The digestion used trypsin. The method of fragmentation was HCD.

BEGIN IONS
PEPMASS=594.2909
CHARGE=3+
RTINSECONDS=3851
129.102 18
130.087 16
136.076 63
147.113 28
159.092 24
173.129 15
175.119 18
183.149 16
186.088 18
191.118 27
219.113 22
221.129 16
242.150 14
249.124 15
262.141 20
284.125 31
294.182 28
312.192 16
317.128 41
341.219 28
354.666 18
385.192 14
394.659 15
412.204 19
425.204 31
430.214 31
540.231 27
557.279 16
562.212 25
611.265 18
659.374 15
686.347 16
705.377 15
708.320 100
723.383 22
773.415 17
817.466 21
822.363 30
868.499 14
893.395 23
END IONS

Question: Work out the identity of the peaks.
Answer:
147.113	y_1 +K
262.141	y_2 +D
425.204	y_3 +Y
540.231	y_4 +D
611.265	y_5 +A
708.320	y_6 +P
354.666	y_6++
822.363	y_7 +N
893.395	y_8 +A
186.088	b_2 +QG
317.128	b_3 +M
430.214	b_4 +L
129.102	y_1-H2O
130.087	y_1-NH3
412.204	b_4-H2O
723.383	b_7-H2O
191.118	internal FA-CO
219.113	internal FA
221.129	internal TF-CO
249.124	internal TF
284.125	internal PAD
294.182	internal PLT-H2O
312.192	internal PLT
562.212	internal PADYD
136.076	immonium Y

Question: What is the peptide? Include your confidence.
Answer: QGMLPLTFANPADYDK (secure)

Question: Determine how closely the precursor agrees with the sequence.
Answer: That is an error of +0.4 ppm, since the calculated m/z is 594.2907.

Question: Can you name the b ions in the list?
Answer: b2, b3 and b4.

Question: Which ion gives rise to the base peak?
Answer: The ion y_6 gives the peak at m/z 708.320; it corresponds to the last 6 residues (PADYDK), charge 1+.